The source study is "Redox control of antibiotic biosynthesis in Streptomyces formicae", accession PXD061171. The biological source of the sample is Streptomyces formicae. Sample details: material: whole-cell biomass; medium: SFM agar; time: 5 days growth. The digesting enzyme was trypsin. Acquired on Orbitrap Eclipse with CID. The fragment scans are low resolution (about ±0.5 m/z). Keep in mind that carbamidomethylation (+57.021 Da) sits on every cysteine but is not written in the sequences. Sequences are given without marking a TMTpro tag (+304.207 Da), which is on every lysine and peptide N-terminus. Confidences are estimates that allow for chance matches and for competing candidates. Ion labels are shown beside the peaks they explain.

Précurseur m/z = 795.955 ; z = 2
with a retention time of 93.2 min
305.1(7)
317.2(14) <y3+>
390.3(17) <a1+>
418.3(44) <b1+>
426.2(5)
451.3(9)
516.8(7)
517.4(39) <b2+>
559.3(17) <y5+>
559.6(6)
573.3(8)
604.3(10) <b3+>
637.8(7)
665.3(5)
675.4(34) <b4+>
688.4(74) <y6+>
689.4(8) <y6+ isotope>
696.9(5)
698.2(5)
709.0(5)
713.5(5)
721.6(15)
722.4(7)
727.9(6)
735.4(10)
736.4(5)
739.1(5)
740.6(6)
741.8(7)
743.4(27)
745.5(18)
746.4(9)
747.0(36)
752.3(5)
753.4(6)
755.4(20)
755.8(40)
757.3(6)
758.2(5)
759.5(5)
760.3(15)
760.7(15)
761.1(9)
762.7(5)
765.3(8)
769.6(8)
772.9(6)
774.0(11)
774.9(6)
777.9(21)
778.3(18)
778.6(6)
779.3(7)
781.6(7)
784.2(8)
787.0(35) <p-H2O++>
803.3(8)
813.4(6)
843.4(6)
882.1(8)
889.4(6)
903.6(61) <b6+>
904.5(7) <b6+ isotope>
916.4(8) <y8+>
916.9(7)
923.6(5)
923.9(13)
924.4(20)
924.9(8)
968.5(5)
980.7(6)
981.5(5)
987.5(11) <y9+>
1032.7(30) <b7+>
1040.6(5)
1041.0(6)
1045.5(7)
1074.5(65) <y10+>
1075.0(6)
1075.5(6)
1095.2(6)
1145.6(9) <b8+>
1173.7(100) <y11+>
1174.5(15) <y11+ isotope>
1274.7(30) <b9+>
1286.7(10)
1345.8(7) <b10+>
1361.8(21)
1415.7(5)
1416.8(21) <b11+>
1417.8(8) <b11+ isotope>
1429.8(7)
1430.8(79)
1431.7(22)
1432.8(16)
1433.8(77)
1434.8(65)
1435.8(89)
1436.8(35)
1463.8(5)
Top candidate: LVSALDELEAAR
Conf.: very strong, 99%
Formula: C63[13C]7H120N16[15N]2O23 | Explained intensity: 39% | From protein: Uncharacterized protein (KY5_1559, A0A291Q517) | Taxon: Streptomyces formicae | Neutral mass: 1589.895 Da | Order not shown by the fragments: L5-D6